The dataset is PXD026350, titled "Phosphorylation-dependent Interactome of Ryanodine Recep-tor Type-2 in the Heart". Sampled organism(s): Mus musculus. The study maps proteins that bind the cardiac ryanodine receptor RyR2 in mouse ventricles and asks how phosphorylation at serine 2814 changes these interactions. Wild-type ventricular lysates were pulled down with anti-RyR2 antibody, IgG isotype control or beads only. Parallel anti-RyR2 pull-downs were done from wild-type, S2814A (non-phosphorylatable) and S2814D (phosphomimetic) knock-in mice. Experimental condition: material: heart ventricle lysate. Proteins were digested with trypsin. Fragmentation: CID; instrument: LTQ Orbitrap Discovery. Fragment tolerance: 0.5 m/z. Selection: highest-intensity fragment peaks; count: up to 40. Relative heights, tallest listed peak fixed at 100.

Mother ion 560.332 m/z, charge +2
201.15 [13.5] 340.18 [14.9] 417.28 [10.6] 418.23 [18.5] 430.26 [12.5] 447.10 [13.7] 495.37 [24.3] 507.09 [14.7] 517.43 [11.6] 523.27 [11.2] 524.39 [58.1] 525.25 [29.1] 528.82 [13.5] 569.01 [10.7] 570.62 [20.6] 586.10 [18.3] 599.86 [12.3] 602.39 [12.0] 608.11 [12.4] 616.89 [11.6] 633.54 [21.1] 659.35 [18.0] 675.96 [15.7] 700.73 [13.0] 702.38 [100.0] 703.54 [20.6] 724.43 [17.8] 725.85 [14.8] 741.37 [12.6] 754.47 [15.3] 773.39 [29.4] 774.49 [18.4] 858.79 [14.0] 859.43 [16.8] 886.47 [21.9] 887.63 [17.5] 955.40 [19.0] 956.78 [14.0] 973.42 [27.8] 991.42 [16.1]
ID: FIRGLDALSK, secure, 99%
Modified residues: none; Molecular formula: C51H86N14O14; Calculated mass: 1118.6448 Da; Bonds covered: 6 of 9; Protein's organism: Mus musculus; Observed mass: 1118.649 Da; Order taken from the database: F1-I2, G4-D6
Assigned peaks: b(3) 417.28 | y(4) 418.23 | y(8)^2 430.26 | b(6) 702.38 | b(6) M+1 703.54 | b(7) 773.39 | b(7) M+1 774.49 | y(8) 859.43 | b(8) 886.47 | b(9) 973.42